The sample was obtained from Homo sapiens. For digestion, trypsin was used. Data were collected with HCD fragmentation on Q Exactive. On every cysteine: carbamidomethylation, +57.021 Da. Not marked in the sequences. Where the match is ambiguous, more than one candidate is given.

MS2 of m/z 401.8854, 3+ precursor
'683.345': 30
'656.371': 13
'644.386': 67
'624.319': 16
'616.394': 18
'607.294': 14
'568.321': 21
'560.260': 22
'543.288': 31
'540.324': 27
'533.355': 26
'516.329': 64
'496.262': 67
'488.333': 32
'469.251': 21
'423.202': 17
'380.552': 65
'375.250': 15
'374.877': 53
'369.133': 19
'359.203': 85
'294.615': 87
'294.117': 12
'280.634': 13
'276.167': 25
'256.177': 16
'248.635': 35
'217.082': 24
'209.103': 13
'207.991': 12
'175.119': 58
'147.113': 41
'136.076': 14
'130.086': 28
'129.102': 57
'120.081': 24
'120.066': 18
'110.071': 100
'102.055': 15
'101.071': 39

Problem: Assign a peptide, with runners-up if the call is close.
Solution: RVFLQHM(ox)TR - 0.99

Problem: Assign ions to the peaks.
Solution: 101.071 -> immonium Q; 110.071 -> immonium H; 120.081 -> b2-NH3²⁺; 175.119 -> y1; 248.635 -> y4-CH4SO²⁺; 256.177 -> b2; 276.167 -> y2; 280.634 -> y4²⁺; 359.203 -> y3-CH4SO; 375.250 -> a3; 380.552 -> p-CH4SO³⁺; 423.202 -> y3; 488.333 -> a4; 496.262 -> y4-CH4SO; 516.329 -> b4; 560.260 -> y4; 616.394 -> a5; 624.319 -> y5-CH4SO; 644.386 -> b5

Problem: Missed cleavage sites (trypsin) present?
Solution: missed=1; after R1.

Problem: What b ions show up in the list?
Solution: b2, b4 and b5.